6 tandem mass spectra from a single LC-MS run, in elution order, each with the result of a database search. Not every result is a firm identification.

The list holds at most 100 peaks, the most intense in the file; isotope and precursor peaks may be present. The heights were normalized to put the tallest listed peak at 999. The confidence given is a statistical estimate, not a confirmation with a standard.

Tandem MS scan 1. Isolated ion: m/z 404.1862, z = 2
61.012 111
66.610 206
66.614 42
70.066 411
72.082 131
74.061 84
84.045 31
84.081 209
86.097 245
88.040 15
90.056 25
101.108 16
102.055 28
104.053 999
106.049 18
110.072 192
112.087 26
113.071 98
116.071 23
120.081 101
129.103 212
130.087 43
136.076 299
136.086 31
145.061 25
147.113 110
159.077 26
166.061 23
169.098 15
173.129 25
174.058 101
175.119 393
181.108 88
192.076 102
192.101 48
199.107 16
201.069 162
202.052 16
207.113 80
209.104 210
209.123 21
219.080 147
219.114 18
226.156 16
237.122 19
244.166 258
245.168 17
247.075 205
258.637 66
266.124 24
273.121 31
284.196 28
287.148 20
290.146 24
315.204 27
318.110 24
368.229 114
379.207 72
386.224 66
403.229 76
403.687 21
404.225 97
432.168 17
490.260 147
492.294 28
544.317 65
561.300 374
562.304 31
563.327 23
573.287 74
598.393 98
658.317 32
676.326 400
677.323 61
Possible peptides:
- MDASLDR (confidence 99%)
Theoretical neutral mass: 806.3593 Da; From protein: Signal peptide peptidase SppA (BHS09_37460, A0AAE6KW46); Residues whose order the peaks leave open: S4-L5
Assignments: imm(M) = 104.053; y6 = 676.326; y1 = 175.119; y5 = 561.300; imm(L/I) = 86.097; b2 = 247.075; a2 = 219.080; y4 = 490.260; y6-H2O = 658.317; y2-NH3 = 273.121; y5 M+1 = 562.304; internal-AS = 159.077; imm(R-NH3) = 112.087; b3 = 318.110; y2 = 290.146; y4-NH3^2+ = 237.122; imm(D) = 88.040

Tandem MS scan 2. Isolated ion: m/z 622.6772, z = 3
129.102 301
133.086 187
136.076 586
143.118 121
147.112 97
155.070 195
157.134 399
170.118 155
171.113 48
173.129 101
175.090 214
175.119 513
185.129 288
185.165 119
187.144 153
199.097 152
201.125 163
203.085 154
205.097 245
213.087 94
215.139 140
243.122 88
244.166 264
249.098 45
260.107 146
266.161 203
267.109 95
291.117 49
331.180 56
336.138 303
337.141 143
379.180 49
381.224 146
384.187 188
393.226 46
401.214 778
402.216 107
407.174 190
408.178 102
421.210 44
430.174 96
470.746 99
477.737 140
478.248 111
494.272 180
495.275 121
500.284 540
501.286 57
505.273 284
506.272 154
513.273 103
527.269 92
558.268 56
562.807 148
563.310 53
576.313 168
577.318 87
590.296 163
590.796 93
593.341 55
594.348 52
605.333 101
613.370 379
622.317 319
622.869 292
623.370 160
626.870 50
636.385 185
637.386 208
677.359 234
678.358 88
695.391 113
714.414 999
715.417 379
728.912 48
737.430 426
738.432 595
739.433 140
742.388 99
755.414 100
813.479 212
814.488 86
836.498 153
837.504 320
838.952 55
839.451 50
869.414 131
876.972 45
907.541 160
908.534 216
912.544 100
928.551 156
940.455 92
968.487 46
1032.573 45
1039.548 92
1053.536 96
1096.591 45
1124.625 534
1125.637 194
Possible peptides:
- LAYEHKPDVVTLVPER (confidence 50%)
- IAYEHKPDVVTLVPER (confidence 50%)
I/L variants: identical fragment masses.
Assignments, taking the likeliest candidate: y6 = 714.414; y3 = 401.214; imm(Y) = 136.076; y4 = 500.284; y10 = 1124.625; y1 = 175.119; a2 = 157.134; y5 = 613.370; y6 M+1 = 715.417; b2 = 185.129; y7 = 813.479; y10 M+1 = 1125.637; y3-NH3 = 384.187; b8^2+ = 477.737; y12^2+ = 695.391; y3 M+1 = 402.216; y8 = 912.544; b6 = 742.388; b9 = 1053.536; internal-YEH = 430.174; b9^2+ = 527.269; y7 M+1 = 814.488; y4 M+1 = 501.286; internal-YEHK = 558.268; y11^2+ = 626.870; y15^2+ = 876.972

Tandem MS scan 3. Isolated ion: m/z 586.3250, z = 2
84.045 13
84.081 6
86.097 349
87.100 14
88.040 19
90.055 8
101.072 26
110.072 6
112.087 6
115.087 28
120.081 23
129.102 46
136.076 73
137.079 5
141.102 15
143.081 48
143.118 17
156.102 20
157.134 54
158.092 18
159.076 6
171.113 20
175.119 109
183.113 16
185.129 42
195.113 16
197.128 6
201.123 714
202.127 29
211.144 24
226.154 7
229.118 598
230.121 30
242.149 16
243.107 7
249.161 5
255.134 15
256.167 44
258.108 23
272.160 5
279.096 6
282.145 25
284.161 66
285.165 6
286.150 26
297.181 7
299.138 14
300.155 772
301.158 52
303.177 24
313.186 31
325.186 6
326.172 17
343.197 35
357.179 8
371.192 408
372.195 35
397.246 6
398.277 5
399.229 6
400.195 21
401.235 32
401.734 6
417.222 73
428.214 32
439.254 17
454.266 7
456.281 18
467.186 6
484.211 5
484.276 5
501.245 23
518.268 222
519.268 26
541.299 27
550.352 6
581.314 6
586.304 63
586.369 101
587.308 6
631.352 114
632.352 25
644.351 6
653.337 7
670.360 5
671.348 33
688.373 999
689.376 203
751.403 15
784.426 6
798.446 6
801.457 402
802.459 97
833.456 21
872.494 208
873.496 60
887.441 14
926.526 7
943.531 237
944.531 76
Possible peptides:
- DIAAIGITNQR (confidence 99%)
Theoretical neutral mass: 1170.6357 Da; From protein: Glycerol kinase (glpK, Q1CXI5); Residues whose order the peaks leave open: D1-I2
Assignments: y6 = 688.373; b3 = 300.155; a2 = 201.123; b2 = 229.118; b4 = 371.192; y7 = 801.457; imm(L/I) = 86.097; y9 = 943.531; y4 = 518.268; y8 = 872.494; y6 M+1 = 689.376; y5 = 631.352; y1 = 175.119; y7 M+1 = 802.459; y9 M+1 = 944.531; y3 = 417.222; y8 M+1 = 873.496; internal-IA-CO = 157.134; b3 M+1 = 301.158; internal-AA = 143.081; internal-IAA = 256.167; internal-IA = 185.129; b4 M+1 = 372.195; a4 = 343.197; y6-NH3 = 671.348; y7^2+ = 401.235; internal-AAIG = 313.186; b2 M+1 = 230.121; a2 M+1 = 202.127; internal-AA-CO = 115.087; b6 = 541.299; y4 M+1 = 519.268; y2-NH3 = 286.150; imm(Q) = 101.072; y5 M+1 = 632.352; b3-H2O = 282.145; y2 = 303.177; y4-NH3 = 501.245; y3-NH3 = 400.195; internal-IG = 171.113; a1 = 88.040; y1-NH3 = 158.092; a5 = 456.281; internal-IG-CO = 143.118; internal-AIG = 242.149; imm(L/I) M+1 = 87.100; imm(Q-NH3) = 84.045; internal-NQ = 243.107; y7-NH3 = 784.426; y2-H2O = 285.165; y7^2+ M+1 = 401.734; imm(R-NH3) = 112.087; b5 = 484.276; y6-H2O = 670.360; a3 = 272.160

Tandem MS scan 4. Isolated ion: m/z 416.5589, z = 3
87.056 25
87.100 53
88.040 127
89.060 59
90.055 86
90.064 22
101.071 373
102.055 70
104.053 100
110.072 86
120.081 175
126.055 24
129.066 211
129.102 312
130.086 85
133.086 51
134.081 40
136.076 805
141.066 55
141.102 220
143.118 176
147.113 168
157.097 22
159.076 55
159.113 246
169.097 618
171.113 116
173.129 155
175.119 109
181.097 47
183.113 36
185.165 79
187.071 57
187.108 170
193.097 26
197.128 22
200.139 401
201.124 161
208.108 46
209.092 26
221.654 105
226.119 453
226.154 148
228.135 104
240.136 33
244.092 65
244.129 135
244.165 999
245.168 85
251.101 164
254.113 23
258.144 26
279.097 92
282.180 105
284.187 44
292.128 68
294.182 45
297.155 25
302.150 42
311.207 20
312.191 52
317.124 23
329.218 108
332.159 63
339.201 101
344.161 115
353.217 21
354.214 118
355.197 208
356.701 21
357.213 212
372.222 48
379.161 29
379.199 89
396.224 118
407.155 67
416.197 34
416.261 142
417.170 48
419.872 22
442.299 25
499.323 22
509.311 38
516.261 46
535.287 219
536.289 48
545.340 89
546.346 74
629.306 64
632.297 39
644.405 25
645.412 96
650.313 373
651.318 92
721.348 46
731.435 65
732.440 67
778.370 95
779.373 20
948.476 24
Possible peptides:
- LSVGIGADYQPK (confidence 99%)
Theoretical neutral mass: 1246.6558 Da; From protein: Porin (MXAN_5855, Q1D031); Residues whose order the peaks leave open: L1-S2
Assignments: y2 = 244.165; imm(Y) = 136.076; internal-SVG-H2O = 226.119; y5 = 650.313; imm(Q) = 101.071; y1-H2O = 129.102; y4 = 535.287; b4 = 357.213; y3-NH3 = 355.197; y1 = 147.113; b2 = 201.124; a2 = 173.129; y2-H2O = 226.154; internal-SVG = 244.129; imm(D) = 88.040; y3-H2O = 354.214; a4 = 329.218; b3-H2O = 282.180; internal-GIG = 228.135; b4-H2O = 339.201; y7 = 778.370; y5 M+1 = 651.318; y1-NH3 = 130.086; y2 M+1 = 245.168; internal-DYQ = 407.155; internal-GAD = 244.092; y4 M+1 = 536.289; y3 = 372.222; y6 = 721.348; y5-H2O = 632.297; b6-H2O = 509.311; b2-H2O = 183.113; y9 = 948.476; y7 M+1 = 779.373

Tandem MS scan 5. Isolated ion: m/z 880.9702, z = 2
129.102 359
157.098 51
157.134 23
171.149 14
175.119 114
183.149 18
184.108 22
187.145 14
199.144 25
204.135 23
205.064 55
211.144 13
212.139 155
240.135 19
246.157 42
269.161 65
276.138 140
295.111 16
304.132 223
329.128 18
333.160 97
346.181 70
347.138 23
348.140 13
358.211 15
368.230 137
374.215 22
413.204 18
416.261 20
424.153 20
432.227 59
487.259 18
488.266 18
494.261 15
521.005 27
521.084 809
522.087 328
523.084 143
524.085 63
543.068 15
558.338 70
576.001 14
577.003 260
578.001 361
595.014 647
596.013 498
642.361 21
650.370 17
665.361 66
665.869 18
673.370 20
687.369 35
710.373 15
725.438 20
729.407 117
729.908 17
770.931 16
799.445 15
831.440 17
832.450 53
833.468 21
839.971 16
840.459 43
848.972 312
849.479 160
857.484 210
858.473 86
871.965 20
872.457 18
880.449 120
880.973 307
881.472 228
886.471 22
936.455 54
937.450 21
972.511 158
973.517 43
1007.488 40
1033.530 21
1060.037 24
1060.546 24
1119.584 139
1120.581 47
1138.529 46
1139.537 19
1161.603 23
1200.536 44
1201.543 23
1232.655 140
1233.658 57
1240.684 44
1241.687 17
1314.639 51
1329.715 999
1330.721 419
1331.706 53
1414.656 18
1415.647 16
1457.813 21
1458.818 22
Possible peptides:
- VGM[Oxidation]KPLFDGLEAAGIAR (confidence 99%)
Theoretical neutral mass: 1759.9291 Da; From protein: Lipoprotein (MXAN_7039, Q1CWS1); Residues whose order the peaks leave open: G9-L10, G14-I15
Assignments: y13 = 1329.715; y13 M+1 = 1330.721; a2 = 129.102; parent-CH4SO^2+ = 848.972; parent^2+ = 880.973; parent^2+ M+1 = 881.472; b3 = 304.132; y9 = 857.484; parent-CH4SO^2+ M+1 = 849.479; y10 = 972.511; y12 = 1232.655; a3 = 276.138; y11 = 1119.584; b4-CH4SO = 368.230; y14^2+ = 729.407; y1 = 175.119; internal-GM[Oxidation]K = 333.160; y6 = 558.338; y13^2+ = 665.361; b4 = 432.227; y12 M+1 = 1233.658; internal-GM[Oxidation] = 205.064; b2 = 157.098; y11 M+1 = 1120.581; y9-NH3 = 840.459; y10 M+1 = 973.517; y2 = 246.157; y7 = 687.369; y14 M+1 = 1458.818; y14 = 1457.813; b6 = 642.361; parent-H2O^2+ = 871.965; b7-CH4SO = 725.438; y4 = 416.261; b3-CH4SO = 240.135; y13^2+ M+1 = 665.869; internal-PL-CO = 183.149; y14^2+ M+1 = 729.908; y16^2+ = 831.440; internal-PLF = 358.211; internal-PL = 211.144

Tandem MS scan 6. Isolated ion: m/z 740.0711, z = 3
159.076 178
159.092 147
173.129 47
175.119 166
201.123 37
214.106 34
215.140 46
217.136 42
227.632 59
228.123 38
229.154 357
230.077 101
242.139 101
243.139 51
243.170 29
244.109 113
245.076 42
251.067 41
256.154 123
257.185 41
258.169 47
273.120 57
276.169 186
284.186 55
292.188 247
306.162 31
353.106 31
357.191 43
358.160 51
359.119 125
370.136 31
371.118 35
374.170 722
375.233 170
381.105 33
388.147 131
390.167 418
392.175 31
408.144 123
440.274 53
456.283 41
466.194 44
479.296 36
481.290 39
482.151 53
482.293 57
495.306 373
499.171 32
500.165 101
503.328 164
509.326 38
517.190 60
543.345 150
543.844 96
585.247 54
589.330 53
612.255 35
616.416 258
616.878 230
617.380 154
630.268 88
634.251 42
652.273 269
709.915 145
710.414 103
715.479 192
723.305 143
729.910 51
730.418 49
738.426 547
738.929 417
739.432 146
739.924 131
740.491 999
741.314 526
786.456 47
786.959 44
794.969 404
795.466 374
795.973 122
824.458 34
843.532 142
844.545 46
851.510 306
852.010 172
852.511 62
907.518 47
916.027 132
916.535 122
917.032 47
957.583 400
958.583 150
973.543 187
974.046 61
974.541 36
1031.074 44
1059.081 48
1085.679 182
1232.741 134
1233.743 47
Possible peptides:
- TGNDELLGWFKNQVLKVTR (confidence 99%)
Theoretical neutral mass: 2217.1906 Da; From protein: Antifreeze protein (MXAN_5582, Q1D0V2); Residues whose order the peaks leave open: none
Assignments: y12^2+ = 738.426; y12^2+ M+1 = 738.929; y13^2+ = 794.969; y8 = 957.583; y13^2+ M+1 = 795.466; y14^2+ = 851.510; y5 = 616.416; y10^2+ = 616.878; y6 = 715.479; y16^2+ = 973.543; y2 = 276.169; y9 = 1085.679; b2 = 159.076; y14^2+ M+1 = 852.010; y3 = 375.233; y1 = 175.119; y4 = 503.328; y10^2+ M+1 = 617.380; y8 M+1 = 958.583; y9^2+ = 543.345; imm(W) = 159.092; y12^2+ M+2 = 739.432; y11^2+ = 709.915; y7 = 843.532; y10 = 1232.741; y15^2+ = 916.027; b4 = 388.147; internal-NDE = 359.119; y15^2+ M+1 = 916.535; y13^2+ M+2 = 795.973; internal-GW = 244.109; y11^2+ M+1 = 710.414; internal-ND = 230.077; b5-NH3 = 500.165; y9^2+ M+1 = 543.844; b6 = 630.268; y14^2+ M+2 = 852.511; y16^2+ M+1 = 974.046; b5 = 517.190; b3 = 273.120; internal-DEL = 358.160; y12-NH3^2+ = 729.910; y12-NH3^2+ M+1 = 730.418; y18^2+ = 1059.081; y15-NH3^2+ = 907.518; y10 M+1 = 1233.743; internal-VT-CO = 173.129; y13-NH3^2+ = 786.456; y15^2+ M+2 = 917.032; y13-NH3^2+ M+1 = 786.959; internal-LGW = 357.191; internal-DE = 245.076; internal-VT = 201.123; y8^2+ = 479.296; y16^2+ M+2 = 974.541; b4-NH3 = 371.118; b6-H2O = 612.255; b5-H2O = 499.171; b4-H2O = 370.136

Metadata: This one is from Myxococcus xanthus DK 1622. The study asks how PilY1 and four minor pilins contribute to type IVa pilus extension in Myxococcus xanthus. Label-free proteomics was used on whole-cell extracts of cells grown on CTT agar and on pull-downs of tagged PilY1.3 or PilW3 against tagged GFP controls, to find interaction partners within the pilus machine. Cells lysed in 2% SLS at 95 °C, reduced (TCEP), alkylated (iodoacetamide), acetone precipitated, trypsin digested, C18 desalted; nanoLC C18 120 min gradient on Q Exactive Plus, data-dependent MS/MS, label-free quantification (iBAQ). Recorded for this sample: strain: DK1622 derivative. Protease: trypsin.